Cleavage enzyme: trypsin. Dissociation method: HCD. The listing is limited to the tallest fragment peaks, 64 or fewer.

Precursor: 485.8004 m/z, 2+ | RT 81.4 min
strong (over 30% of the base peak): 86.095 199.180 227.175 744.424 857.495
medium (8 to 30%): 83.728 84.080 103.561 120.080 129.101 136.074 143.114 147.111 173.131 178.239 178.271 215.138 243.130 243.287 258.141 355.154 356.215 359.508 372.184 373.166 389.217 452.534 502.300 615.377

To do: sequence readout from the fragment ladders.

Precursor: m/z 485.8004; charge: 2+; neutral mass: 969.586 Da.

y fragments, read from the C-terminus, starting with one water and one proton (19.018):
y1 147.111: +128.093 = K
y3 389.217: +242.106 = a gap (could be N + Q, in either order)
y4 502.300: +113.083 = L/I
y5 615.377: +113.077 = L/I
y6 744.424: +129.047 = E
y7 857.495: +113.071 = L/I
Beyond the last y ion, up to the whole peptide (MH+): 113.10 = L/I

b series from the N-terminal end, starting value H+ (1.007):
b2 227.175: +226.168 = maybe L/I + L/I
b3 356.215: +129.040 = E

From these steps alone: LLELL<gap 242.106>K. L stands for leucine or isoleucine, which have the same mass.

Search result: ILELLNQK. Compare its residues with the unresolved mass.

NQ weighs 242.102, for the gap of 242.106.
Whole peptide: calculated 969.586 Da, measured 969.586.

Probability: 99%
Peak identities:
m/z 84.080: imm K-NH3
m/z 86.095: imm L/I
m/z 129.101: y1-H2O
m/z 147.111: y1
m/z 199.180: a2
m/z 227.175: b2
m/z 258.141: y2-NH3
m/z 356.215: b3
m/z 372.184: y3-NH3
m/z 389.217: y3
m/z 502.300: y4
m/z 615.377: y5
m/z 744.424: y6
m/z 857.495: y7